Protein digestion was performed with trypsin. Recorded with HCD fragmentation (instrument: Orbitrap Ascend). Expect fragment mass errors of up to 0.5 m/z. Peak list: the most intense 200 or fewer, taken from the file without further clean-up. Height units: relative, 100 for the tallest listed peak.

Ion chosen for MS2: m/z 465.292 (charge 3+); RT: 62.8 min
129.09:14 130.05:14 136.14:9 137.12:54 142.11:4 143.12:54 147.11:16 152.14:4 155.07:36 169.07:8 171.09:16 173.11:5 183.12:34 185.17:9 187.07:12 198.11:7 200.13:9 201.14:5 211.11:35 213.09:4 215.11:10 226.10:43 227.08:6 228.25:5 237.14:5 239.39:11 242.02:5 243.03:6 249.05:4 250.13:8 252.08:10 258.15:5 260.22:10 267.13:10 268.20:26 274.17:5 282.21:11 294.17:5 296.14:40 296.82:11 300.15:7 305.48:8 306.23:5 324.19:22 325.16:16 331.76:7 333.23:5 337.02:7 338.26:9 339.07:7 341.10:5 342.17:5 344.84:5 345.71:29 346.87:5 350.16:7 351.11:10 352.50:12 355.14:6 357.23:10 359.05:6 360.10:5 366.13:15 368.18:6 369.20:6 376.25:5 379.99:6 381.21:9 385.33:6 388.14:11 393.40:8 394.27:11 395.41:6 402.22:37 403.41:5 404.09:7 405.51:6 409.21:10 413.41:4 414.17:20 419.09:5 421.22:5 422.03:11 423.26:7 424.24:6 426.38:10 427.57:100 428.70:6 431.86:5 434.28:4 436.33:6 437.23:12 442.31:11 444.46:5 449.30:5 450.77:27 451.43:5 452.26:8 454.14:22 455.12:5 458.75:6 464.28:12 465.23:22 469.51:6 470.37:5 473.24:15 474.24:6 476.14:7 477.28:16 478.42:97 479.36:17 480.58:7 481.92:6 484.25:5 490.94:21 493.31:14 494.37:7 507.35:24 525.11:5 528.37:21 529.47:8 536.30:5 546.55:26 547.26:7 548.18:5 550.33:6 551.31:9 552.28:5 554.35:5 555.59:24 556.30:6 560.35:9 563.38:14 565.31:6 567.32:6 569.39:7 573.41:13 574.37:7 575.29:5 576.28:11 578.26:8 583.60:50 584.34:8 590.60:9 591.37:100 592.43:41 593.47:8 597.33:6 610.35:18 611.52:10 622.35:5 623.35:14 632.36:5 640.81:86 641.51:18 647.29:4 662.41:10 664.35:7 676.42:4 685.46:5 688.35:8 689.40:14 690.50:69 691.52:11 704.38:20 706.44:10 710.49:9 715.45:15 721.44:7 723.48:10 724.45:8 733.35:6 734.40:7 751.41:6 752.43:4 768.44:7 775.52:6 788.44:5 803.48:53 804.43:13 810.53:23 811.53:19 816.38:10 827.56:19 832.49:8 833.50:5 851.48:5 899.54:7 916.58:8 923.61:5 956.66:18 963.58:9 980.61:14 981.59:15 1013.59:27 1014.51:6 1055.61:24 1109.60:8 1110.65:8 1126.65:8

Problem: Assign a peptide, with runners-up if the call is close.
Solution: {"LPQVEHVLPLLK(+8)": "high"}

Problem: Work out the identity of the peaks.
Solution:
y1-H2O	137.12
y1	155.07
a2	183.12
b2	211.11
y2	268.20
y5²⁺	296.14
y6²⁺	345.71
y3	381.21
b7²⁺	402.22
y11³⁺	427.57
y4	478.42
y4 isotope	479.36
b9²⁺	507.35
y9²⁺	528.37
b5	567.32
y5-H2O	573.41
y5	591.37
y11²⁺	640.81
y6	690.50
y6 isotope	691.52
b6	704.38
b7	803.48
b7 isotope	804.43
y7	827.56
b8	916.58
y8	956.66
b9	1013.59
b9 isotope	1014.51
y9	1055.61
b10	1126.65

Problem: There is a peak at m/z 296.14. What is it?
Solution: m/z 296.14 is y5²⁺: the last 5 residues (LPLLK), charge 2+.